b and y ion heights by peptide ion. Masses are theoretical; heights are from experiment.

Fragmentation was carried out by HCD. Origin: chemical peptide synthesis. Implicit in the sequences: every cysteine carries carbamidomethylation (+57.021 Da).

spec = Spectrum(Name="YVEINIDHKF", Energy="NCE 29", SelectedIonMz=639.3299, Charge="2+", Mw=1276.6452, ions=[(263.139,959,"b2"),(294.181,200,"y2"),(387.201,30,"y6^2"),(392.182,500,"b3"),(431.240,390,"y3"),(505.266,50,"b4"),(508.264,240,"y8^2"),(546.267,170,"y4"),(557.798,230,"y9^2"),(619.309,30,"b5"),(659.351,100,"y5"),(732.393,30,"b6"),(773.394,509,"y6"),(886.478,440,"y7"),(1015.521,999,"y8"),(1114.589,100,"y9")])

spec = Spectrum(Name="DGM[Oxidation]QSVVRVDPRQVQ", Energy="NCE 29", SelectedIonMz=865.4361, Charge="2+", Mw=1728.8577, ions=[(627.357,999,"y5"),(807.923,40,"y14^2"),(988.488,20,"b9"),(1103.515,240,"b10")])

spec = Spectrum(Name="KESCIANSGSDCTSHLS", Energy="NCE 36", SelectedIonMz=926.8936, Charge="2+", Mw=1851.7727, ions=[(110.071,999,"imm. H"),(258.145,110,"b2"),(345.177,100,"b3"),(356.193,340,"y3"),(443.225,130,"y4"),(505.208,80,"b4"),(544.273,60,"y5"),(618.292,200,"b5"),(689.329,180,"b6"),(704.303,140,"y6"),(803.372,130,"b7"),(817.830,250,"b15^2"),(819.330,70,"y7"),(874.372,100,"b16^2"),(890.404,70,"b8"),(906.362,40,"y8"),(963.384,100,"y9"),(1050.416,140,"y10"),(1149.484,100,"b11"),(1164.459,150,"y11"),(1235.496,210,"y12"),(1348.580,40,"y13"),(1497.594,90,"b14")])

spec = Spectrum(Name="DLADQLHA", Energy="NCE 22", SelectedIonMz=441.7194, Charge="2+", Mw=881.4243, ions=[(227.114,60,"y2"),(229.118,390,"b2"),(300.155,60,"b3"),(327.664,30,"y6^2"),(340.198,20,"y3"),(384.206,30,"y7^2"),(415.182,20,"b4"),(468.257,40,"y4"),(583.283,270,"y5"),(654.321,999,"y6")])

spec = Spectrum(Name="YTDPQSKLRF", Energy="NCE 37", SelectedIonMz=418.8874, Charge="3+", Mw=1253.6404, ions=[(166.086,30,"y1"),(265.118,20,"b2"),(282.187,10,"y4^2"),(322.187,100,"y2"),(325.703,10,"y5^2"),(380.145,10,"b3"),(389.732,60,"y6^2"),(435.271,230,"y3"),(438.259,839,"y7^2"),(495.772,40,"y8^2"),(563.366,180,"y4"),(650.398,999,"y5"),(778.457,529,"y6"),(875.510,370,"y7")])

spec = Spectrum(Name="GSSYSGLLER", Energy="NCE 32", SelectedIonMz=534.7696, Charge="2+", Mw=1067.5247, ions=[(145.061,70,"b2"),(175.119,100,"y1"),(232.093,20,"b3"),(304.162,80,"y2"),(417.246,160,"y3"),(419.227,30,"y7^2"),(530.330,80,"y4"),(587.351,490,"y5"),(674.383,999,"y6"),(837.446,290,"y7"),(924.479,190,"y8")])

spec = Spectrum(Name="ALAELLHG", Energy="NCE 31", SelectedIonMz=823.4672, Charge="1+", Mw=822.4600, ions=[(185.128,80,"b2"),(213.098,999,"y2"),(256.166,170,"b3"),(326.182,290,"y3"),(385.208,430,"b4"),(439.266,80,"y4"),(498.292,569,"b5"),(568.309,100,"y5"),(611.376,130,"b6"),(748.435,190,"b7")])